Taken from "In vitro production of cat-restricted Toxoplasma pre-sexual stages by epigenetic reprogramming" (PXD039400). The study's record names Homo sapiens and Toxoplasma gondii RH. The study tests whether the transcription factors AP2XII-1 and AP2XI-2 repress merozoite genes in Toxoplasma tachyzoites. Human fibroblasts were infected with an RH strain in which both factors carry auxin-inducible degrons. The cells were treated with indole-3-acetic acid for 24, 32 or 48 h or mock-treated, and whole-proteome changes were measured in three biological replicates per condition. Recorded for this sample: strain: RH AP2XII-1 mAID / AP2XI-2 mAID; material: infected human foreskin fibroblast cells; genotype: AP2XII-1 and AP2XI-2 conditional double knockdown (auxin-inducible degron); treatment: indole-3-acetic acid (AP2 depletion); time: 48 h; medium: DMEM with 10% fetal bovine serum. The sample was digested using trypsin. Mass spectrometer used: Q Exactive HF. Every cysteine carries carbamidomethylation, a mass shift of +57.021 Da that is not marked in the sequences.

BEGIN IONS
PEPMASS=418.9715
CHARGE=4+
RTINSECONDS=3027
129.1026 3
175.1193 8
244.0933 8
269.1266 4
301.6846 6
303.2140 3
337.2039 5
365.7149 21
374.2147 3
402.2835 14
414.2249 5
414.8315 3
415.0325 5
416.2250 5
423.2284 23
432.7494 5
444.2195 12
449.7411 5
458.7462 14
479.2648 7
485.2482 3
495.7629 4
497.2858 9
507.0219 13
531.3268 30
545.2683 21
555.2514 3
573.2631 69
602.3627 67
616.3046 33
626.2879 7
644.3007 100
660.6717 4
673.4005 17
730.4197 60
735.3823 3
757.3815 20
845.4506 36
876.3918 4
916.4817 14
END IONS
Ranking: {"TRGEEALADGAAEVKR": "99%"}
Elemental formula: C68H117N23O26
Theoretical neutral mass: 1671.8540 Da
Mass error: +1.7 ppm
Matched intensity: 90%
Backbone bonds with an ion: 12 of 15
From protein: Ubiquitin carboxyl-terminal hydrolase (BN1205_095190, B9PJX3)
Taxon: Toxoplasma gondii
Order not shown by the fragments: T1-E4
Annotated peaks: 175.1193 y1, 303.2140 y2, 402.2835 y3, 531.3268 y4, 602.3627 y5, 301.6846 y5^2, 673.4005 y6, 337.2039 y6^2, 730.4197 y7, 365.7149 y7^2, 845.4506 y8, 423.2284 y8^2, 916.4817 y9, 458.7462 y9^2, 444.2195 b4, 573.2631 b5, 644.3007 b6, 757.3815 b7, 414.2249 y8-H2O^2, 449.7411 y9-H2O^2, 555.2514 b5-H2O, 626.2879 b6-H2O, 416.2250 a4, 545.2683 a5, 616.3046 a6, 244.0933 int. ADG